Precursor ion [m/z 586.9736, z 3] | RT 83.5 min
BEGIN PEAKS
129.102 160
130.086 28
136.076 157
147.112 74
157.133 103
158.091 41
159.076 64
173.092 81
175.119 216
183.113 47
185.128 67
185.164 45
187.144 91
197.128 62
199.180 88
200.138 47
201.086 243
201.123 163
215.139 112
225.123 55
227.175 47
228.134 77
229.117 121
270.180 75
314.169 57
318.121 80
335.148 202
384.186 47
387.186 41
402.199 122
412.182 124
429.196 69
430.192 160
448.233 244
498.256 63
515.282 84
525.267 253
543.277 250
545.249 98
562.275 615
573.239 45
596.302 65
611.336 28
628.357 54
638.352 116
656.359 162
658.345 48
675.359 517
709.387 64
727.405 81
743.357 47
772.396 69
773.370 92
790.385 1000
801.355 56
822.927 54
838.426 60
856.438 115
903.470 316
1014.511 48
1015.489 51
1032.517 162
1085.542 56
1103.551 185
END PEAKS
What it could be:
1. TGDGVLIAEIDLNLC[+57.0215]R [confident, 99%]
Chemical formula: C74H127N21O26S
Precursor error: +0.4 ppm
Share of listed intensity explained: 81%
Residues whose order the peaks leave open: T1-G2, D3-V5
Ions assigned:
* 157.133 = int IA-CO
* 158.091 = y_1-NH3
* 159.076 = b_2
* 173.092 = int AE-CO
* 175.119 = y_1
* 185.128 = int IA
* 199.180 = int LI-CO
* 200.138 = int LN-CO
* 201.086 = int AE
* 201.123 = int ID-CO
* 227.175 = int LI
* 228.134 = int LN
* 229.117 = int ID
* 270.180 = int GVL
* 314.169 = int IAE
* 318.121 = y_2-NH3
* 335.148 = y_2
* 387.186 = y_6-NH3²⁺
* 402.199 = a_5
* 412.182 = b_5-H2O
* 429.196 = int AEID
* 430.192 = b_5
* 448.233 = y_3
* 515.282 = a_6
* 525.267 = b_6-H2O
* 543.277 = b_6
* 545.249 = y_4-NH3
* 562.275 = y_4
* 638.352 = b_7-H2O
* 656.359 = b_7
* 675.359 = y_5
* 709.387 = b_8-H2O
* 790.385 = y_6
* 838.426 = b_9-H2O
* 856.438 = b_9
* 903.470 = y_7
* 1014.511 = y_8-H2O
* 1015.489 = y_8-NH3
* 1032.517 = y_8
* 1085.542 = y_9-H2O
* 1103.551 = y_9

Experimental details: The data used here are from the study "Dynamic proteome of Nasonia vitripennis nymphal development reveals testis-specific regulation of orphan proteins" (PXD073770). The sample was taken from Nasonia vitripennis. The sample was digested using trypsin. Instrument | Q Exactive HF.